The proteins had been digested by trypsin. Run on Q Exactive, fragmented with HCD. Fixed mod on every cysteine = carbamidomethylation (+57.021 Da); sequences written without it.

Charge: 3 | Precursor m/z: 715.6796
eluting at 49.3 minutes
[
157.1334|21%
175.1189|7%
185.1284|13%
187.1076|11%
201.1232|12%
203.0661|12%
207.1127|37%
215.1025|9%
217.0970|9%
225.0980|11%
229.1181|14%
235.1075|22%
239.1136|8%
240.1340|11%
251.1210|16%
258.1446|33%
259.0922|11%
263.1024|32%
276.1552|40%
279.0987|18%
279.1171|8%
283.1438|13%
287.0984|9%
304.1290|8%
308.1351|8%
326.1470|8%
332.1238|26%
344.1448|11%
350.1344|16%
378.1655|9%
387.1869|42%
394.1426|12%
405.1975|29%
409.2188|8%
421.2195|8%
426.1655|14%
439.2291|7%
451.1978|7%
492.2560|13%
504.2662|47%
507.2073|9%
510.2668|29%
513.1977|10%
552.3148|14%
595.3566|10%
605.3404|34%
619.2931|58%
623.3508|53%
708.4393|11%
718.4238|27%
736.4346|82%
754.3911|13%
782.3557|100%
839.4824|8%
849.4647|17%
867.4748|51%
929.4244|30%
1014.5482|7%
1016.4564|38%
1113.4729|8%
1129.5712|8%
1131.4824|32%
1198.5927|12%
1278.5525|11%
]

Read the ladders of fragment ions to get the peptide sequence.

With a charge of 3+, the precursor at m/z 715.6796 amounts to 2144.017 Da as a neutral molecule.

y-ion series, C-terminus onward, starting at 19.018 (water plus a proton):
y2 276.1552: +257.1374 = a gap that fits E + K, or R + T (order open)
y3 405.1975: +129.0423 = E
y4 504.2662: +99.0687 = V
y5 619.2931: +115.0269 = D
y6 782.3557: +163.0626 = Y
y7 929.4244: +147.0687 = F
y8 1016.4564: +87.0320 = S
y9 1131.4824: +115.0260 = D
y10 1278.5525: +147.0701 = F
The last y ion falls 866.47 short of MH+, which corresponds to an open gap

b ions in order from the N-terminus, measured from a proton (1.007):
b2 185.1284: +184.1211 = a gap that fits A + L/I (order open)
b4 409.2188: +224.0904 = a gap that fits H + S (order open)
b5 510.2668: +101.0480 = T
b6 623.3508: +113.0840 = L/I
b7 736.4346: +113.0838 = L/I
b8 867.4748: +131.0402 = M
b9 1014.5482: +147.0734 = F
b10 1129.5712: +115.0230 = D

What the steps support is <184.1211><224.0904>TLLMFDSFYDVE<257.1374>; they leave the rest open. Mass does not tell L from I, so L stands for either.

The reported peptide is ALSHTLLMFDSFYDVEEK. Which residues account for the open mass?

184.1211: AL, 184.121 by calculation
224.0904: SH, 224.091 by calculation
257.1374: EK, 257.138 by calculation
Whole peptide: calculated 2144.014 Da, measured 2144.017.

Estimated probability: 99%
Ions assigned: 157.13 = a(2) | 185.13 = b(2) | 187.11 = int. DV-CO | 201.12 = int. LS | 203.07 = int. DS | 207.11 = int. SF-CO | 215.10 = int. DV | 217.10 = int. SF-H2O | 225.10 = int. SH | 229.12 = int. VE | 235.11 = int. SF | 239.11 = int. HT | 251.12 = int. MF-CO | 258.14 = y(2)-H2O | 259.09 = int. EE | 263.10 = int. FD | 276.16 = y(2) | 279.10 = int. YD | 279.12 = int. MF | 308.14 = int. SHT-H2O | 326.15 = int. SHT | 332.12 = int. FDS-H2O | 344.14 = int. DVE | 350.13 = int. FDS | 378.17 = int. YDV | 387.19 = y(3)-H2O | 394.14 = int. MFD | 405.20 = y(3) | 409.22 = b(4) | 426.17 = int. FYD | 439.23 = int. LSHT | 492.26 = b(5)-H2O | 504.27 = y(4) | 507.21 = int. YDVE | 510.27 = b(5) | 513.20 = int. DSFY | 595.36 = a(6) | 605.34 = b(6)-H2O | 619.29 = y(5) | 623.35 = b(6) | 708.44 = a(7) | 718.42 = b(7)-H2O | 736.43 = b(7) | 782.36 = y(6) | 839.48 = a(8) | 849.46 = b(8)-H2O | 867.47 = b(8) | 929.42 = y(7) | 1014.55 = b(9) | 1016.46 = y(8) | 1113.47 = y(9)-H2O | 1129.57 = b(10) | 1131.48 = y(9) | 1198.59 = b(11)-H2O | 1278.55 = y(10)